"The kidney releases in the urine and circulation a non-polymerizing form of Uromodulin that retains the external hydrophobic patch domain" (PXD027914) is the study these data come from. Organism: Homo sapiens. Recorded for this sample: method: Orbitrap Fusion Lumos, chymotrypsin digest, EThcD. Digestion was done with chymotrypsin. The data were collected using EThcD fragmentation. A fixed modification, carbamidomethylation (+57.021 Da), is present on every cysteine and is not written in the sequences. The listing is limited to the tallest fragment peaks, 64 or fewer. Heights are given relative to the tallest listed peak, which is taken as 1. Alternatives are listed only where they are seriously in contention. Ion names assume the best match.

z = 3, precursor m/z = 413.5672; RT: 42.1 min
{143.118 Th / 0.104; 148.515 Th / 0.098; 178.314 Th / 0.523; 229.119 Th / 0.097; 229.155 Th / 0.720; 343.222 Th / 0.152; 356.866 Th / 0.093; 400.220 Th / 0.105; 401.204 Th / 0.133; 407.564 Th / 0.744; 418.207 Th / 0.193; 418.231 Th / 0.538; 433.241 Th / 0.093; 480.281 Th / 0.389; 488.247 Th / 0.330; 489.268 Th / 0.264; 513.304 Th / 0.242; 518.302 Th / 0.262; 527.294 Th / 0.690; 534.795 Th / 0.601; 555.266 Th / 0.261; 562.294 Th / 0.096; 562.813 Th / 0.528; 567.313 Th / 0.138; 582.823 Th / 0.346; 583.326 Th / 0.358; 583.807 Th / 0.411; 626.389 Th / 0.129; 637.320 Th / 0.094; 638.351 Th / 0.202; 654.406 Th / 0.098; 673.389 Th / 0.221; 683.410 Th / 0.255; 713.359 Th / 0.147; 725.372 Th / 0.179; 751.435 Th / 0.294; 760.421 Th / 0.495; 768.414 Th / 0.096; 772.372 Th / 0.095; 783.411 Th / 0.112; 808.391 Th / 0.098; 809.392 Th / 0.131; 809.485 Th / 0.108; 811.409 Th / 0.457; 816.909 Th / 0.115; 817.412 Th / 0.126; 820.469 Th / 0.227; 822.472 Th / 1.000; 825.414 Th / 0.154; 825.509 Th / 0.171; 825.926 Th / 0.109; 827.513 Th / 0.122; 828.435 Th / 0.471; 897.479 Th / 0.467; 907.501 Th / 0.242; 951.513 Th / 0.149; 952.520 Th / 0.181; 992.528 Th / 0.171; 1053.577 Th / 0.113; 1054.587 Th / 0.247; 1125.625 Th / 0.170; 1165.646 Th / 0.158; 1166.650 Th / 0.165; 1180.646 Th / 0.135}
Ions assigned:
- 143.12: a2
- 343.22: z3
- 356.87: y10(3+)
- 401.20: b4
- 407.56: prec-18(3+)
- 418.23: c4
- 480.28: z4
- 489.27: c5
- 527.29: c10(2+)
- 534.80: y10(2+)
- 562.81: c11(2+)
- 567.31: z5
- 582.82: y11-17(2+)
- 583.33: y5
- 638.35: z6
- 673.39: c7
- 751.44: z7
- 760.42: c8
- 822.47: z8
- 897.48: c9
- 951.51: z9
- 952.52: z9+1
- 1053.58: c10
- 1165.65: z11
- 1166.65: z11+1
Best match: GLTEAIASHRAL
Estimated probability: 99%
Other candidates: n/a
Mods: none
Molecular formula: C53H91N17O17
Bonds covered: 11 of 11
Source protein: Lysosomal alpha-glucosidase (GAA, P10253)
Location: 576-587